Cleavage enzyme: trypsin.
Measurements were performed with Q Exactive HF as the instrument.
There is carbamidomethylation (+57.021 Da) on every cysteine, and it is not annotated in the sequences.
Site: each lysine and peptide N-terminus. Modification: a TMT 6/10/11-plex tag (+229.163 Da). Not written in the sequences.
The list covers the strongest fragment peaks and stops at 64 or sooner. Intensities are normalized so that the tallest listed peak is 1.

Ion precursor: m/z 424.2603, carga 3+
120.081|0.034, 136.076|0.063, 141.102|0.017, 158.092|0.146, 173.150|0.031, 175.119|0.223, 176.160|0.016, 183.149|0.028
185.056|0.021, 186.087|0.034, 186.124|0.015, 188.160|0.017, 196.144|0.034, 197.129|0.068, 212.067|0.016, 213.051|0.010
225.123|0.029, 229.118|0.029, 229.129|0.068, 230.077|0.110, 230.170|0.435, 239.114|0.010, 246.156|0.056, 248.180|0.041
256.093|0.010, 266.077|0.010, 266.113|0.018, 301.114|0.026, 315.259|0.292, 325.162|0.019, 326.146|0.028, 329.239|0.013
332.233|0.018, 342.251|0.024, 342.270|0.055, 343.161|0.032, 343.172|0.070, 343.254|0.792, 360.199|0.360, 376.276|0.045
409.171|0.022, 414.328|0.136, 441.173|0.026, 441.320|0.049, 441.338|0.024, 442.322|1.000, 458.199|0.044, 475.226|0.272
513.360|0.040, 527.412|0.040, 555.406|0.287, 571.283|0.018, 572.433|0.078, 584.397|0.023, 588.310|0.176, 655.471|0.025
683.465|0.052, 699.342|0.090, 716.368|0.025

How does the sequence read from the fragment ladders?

Given a precursor m/z of 424.2603 and a charge of 3+, the neutral mass equals 1269.759 Da.

Reading the y ions from the C-terminus, with water plus a proton (19.018) as the start:
y1 175.119: +156.101 = R
y2 246.156: +71.037 = A
y3 360.199: +114.043 = N
y4 475.226: +115.027 = D
y5 588.310: +113.084 = L/I
y6 716.368: +128.058 = Q
From the last y ion to the intact peptide (MH+): 554.40 = a gap that this step does not resolve

Starting from a proton (1.007), the b series reads from the N-terminus:
b1 343.254: +342.247 = L/I with the terminal +229.16
b2 442.322: +99.068 = V
b3 555.406: +113.084 = L/I
b4 683.465: +128.059 = Q

Spectrum assigned to IVLQIDNAR (calc. 1269.761 Da). The steps do not tell L from I, so the letters chosen there are not shown by the ladders.

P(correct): 99%
Peak identities: y1-NH3 = 158.09 | y1 = 175.12 | int(NA) = 186.09 | int(ID) = 229.12 | y2-NH3 = 229.13 | int(DN) = 230.08 | tag ion = 230.17 | y2 = 246.16 | int(DNA) = 301.11 | a1 = 315.26 | int(IDN) = 343.16 | y3-NH3 = 343.17 | b1 = 343.25 | y3 = 360.20 | a2 = 414.33 | b2 = 442.32 | y4-NH3 = 458.20 | y4 = 475.23 | a3 = 527.41 | b3 = 555.41 | y5-NH3 = 571.28 | y5 = 588.31 | a4 = 655.47 | b4 = 683.47 | y6-NH3 = 699.34 | y6 = 716.37